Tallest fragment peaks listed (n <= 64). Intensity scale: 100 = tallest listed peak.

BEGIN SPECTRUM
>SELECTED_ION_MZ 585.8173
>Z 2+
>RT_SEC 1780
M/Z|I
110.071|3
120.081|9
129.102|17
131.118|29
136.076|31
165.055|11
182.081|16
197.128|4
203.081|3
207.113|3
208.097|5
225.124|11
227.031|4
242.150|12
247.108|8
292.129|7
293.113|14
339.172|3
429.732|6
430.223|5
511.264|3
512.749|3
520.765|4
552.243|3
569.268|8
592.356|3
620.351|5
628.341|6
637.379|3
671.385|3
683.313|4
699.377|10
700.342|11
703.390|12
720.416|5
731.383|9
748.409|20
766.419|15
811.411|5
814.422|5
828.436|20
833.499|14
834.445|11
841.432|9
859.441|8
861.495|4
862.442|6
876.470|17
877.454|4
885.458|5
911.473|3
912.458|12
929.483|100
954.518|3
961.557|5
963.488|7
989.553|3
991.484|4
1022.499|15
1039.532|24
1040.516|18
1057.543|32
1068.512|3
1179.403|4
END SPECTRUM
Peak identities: 120.081: immonium F, 136.076: immonium Y, 182.081: y1, 225.124: b2-NH3, 242.150: b2, 292.129: y2-H2O, 293.113: y2-NH3, 520.765: y8-NH3^2, 683.313: y5-NH3, 700.342: y5, 811.411: y6-NH3, 828.436: y6, 833.499: a7, 861.495: b7, 911.473: y7-H2O, 912.458: y7-NH3, 929.483: y7, 961.557: a8, 989.553: b8, 1039.532: y8-H2O, 1040.516: y8-NH3, 1057.543: y8
Candidate sequences:
  IQTKRSFQY (prob. 99%)
Modified residues: none | Formula: C53H83N15O15 | Cleavages seen: 6 of 8 | Observed mass: 1169.620 Da | Order not fixed by the main ion series: R5-F7
Probably mixed in: IQRTEAYEY (2+, m/z 586.78): 628.341: b5, 699.377: b6, 862.442: b7, 991.484: b8

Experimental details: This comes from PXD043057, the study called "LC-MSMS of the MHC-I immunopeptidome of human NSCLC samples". The sample was sourced from Homo sapiens. Sample details: material: lung tumor tissue; clinical group: non-small cell lung carcinoma; extract: MHC class I immunoprecipitation (W6/32), eluted peptides. Peptides analyzed as is, no protease digest. Measured on orbitrap.